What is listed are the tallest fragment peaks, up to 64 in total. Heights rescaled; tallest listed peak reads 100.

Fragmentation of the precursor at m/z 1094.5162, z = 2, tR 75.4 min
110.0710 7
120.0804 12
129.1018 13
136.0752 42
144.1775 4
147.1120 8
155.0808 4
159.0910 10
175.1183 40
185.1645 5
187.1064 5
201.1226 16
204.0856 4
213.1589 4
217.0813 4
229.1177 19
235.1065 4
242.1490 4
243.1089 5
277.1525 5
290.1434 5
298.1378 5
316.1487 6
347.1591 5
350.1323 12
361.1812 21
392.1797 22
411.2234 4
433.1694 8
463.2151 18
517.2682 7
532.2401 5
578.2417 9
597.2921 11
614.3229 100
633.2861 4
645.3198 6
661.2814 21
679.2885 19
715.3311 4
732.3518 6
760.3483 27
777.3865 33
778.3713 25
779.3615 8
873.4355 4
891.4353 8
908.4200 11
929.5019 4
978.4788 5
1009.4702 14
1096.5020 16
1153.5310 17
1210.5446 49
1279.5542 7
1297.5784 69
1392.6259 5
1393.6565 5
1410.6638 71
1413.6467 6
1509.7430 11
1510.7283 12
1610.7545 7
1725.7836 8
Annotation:
y1 +R 175.1183
y2 +D 290.1434
y3 +G 347.1591
y5 +GL 517.2682
y6 +P 614.3229
y8 +M(ox)F 908.4200
y9 +T 1009.4702
y10 +S 1096.5020
y11 +G 1153.5310
y12 +G 1210.5446
y13 +S 1297.5784
y14 +L 1410.6638
y15 +V 1509.7430
y16 +T 1610.7545
y17 +N(deam) 1725.7836
b2 +DL 229.1177
b3 +Y 392.1797
b4 +A 463.2151
b5 +N(deam) 578.2417
b6 +T 679.2885
b8 +VL 891.4353
b9 +S 978.4788
y6-NH3 597.2921
y13-H2O 1279.5542
y14-H2O 1392.6259
b6-H2O 661.2814
b7-H2O 760.3483
b8-H2O 873.4355
a2 201.1226
int(PG) 155.0808
int(VL-CO) 185.1645
int(VL) 213.1589
int(N(deam)T) 217.0813
int(YA) 235.1065
int(LY) 277.1525
int(N(deam)TV-H2O) 298.1378
int(N(deam)TV) 316.1487
int(YAN(deam)) 350.1323
immonium F 120.0804
immonium Y 136.0752
Potential peptides:
1. DLYAN(deam)TVLSGGSTM(ox)FPGLGDR: very strong, 99%
Modifications: deamidation on N5 and oxidation on M14; Theoretical neutral mass: 2187.0154 Da; Error: +1.1 ppm; Residues whose order the peaks leave open: D1-L2, M14-F15, G17-L18

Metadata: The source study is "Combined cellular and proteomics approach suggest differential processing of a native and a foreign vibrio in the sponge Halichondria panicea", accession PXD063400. The sample: organism: Halichondria panicea; material: dissociated sponge cells. The protein sample was treated with trypsin for digestion. For these measurements the instrument was Q Exactive Plus and fragmentation was done by HCD.